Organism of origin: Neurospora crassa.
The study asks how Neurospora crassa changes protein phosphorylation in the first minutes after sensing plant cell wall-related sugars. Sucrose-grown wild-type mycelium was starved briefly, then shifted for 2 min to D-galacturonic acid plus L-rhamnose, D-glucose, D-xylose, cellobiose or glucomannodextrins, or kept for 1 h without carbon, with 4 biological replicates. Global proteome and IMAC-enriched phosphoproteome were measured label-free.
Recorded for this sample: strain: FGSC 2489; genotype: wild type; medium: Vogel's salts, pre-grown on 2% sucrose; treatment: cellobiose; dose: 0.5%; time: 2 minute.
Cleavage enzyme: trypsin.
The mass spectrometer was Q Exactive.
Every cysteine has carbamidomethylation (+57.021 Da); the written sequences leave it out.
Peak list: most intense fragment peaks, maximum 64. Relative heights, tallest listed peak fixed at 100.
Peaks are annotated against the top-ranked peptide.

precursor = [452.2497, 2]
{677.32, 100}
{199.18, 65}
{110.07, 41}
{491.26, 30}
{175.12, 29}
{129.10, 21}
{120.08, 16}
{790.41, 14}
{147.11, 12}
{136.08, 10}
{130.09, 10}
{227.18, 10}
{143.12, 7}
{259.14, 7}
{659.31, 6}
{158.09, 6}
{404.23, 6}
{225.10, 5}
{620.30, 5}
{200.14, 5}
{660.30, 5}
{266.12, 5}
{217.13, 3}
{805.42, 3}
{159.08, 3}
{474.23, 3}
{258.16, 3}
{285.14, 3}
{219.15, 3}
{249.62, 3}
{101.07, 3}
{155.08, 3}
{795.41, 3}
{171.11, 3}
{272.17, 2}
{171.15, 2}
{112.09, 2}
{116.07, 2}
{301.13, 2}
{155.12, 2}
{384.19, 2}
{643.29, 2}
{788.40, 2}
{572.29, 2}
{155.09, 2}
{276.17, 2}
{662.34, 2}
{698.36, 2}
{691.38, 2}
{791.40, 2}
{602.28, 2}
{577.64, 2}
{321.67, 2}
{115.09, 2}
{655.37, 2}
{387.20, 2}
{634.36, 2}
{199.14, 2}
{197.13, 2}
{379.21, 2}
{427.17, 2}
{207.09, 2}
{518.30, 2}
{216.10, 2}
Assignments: 677.32 -> y7, 199.18 -> a2, 491.26 -> y5, 175.12 -> y1, 790.41 -> y8, 227.18 -> b2, 143.12 -> IG-CO internal, 259.14 -> y2-NH3, 659.31 -> y7-H2O, 158.09 -> y1-NH3, 404.23 -> y4, 620.30 -> y6, 660.30 -> y7-NH3, 474.23 -> y5-NH3, 258.16 -> y2-H2O, 171.11 -> IG internal, 112.09 -> immonium R-NH3, 276.17 -> y2, 602.28 -> y6-H2O, 387.20 -> y4-NH3, 216.10 -> SGA internal
Potential peptides:
#1 LIGESGATR (99%)
PTMs: none
Elemental formula: C37H66N12O14
Theoretical neutral mass: 902.4821 Da
Error: +3.0 ppm
Cleavages seen: 7 of 8
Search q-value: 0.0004
Species: Neurospora crassa
Residues whose order the peaks leave open: G6-A7